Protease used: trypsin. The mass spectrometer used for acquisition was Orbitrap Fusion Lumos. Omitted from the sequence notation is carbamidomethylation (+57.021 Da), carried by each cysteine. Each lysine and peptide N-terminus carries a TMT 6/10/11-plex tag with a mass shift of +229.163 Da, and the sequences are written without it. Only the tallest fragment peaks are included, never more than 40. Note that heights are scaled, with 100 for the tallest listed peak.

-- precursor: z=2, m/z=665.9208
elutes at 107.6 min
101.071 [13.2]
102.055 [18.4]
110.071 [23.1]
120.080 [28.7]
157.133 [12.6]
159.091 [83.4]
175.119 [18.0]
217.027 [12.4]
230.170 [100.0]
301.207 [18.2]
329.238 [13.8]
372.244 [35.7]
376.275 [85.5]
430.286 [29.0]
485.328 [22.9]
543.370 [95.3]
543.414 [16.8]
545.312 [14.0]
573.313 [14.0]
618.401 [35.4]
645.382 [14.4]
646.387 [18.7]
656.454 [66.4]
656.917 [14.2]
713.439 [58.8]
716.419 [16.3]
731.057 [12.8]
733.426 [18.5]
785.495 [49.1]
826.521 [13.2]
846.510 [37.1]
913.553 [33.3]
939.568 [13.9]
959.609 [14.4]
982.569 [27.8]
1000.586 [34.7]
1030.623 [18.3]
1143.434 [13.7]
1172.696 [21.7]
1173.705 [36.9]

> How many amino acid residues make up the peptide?
Residues: 8.

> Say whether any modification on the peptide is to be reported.
None.

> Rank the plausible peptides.
AAILDLEK - 99%

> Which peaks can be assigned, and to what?
y1 376.275, y3 618.401, y4 733.426, y5 846.510, y7 1030.623, b1 301.207, b2 372.244, b3 485.328, b5 713.439, b6 826.521, precursor-18^2+ 656.917, immonium E 102.055, whole tag 230.170